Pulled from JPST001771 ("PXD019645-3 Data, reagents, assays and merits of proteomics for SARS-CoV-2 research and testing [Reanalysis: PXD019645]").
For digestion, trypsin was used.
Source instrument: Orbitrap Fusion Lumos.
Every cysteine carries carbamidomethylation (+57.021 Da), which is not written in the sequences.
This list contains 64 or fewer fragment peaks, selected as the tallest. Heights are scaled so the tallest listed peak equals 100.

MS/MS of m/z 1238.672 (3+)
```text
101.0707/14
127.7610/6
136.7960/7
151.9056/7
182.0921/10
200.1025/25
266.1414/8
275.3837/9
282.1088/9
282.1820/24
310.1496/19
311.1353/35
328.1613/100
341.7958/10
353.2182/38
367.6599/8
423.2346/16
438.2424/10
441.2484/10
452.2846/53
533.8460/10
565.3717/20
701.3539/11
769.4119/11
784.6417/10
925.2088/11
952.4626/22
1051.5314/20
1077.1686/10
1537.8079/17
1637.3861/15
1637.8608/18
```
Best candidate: QAQIPLAAVIKPFATIPSNESPLYLVNHGESGPVR
Match probability: 60%
Measured neutral mass: 3712.994 Da
Annotation:
a1+ 101.0707
b2-H2O+ 182.0921
b2+ 200.1025
int(PLA) 282.1820
b3-H2O+ 310.1496
b3-NH3+ 311.1353
b3+ 328.1613
int(PLAA) 353.2182
b4-H2O+ 423.2346
b4+ 441.2484
int(QIPL) 452.2846
int(PLAAVI) 565.3717
y7+ 701.3539
y14++ 769.4119
y9+ 952.4626
y10+ 1051.5314
y14+ 1537.8079
y31++ 1637.3861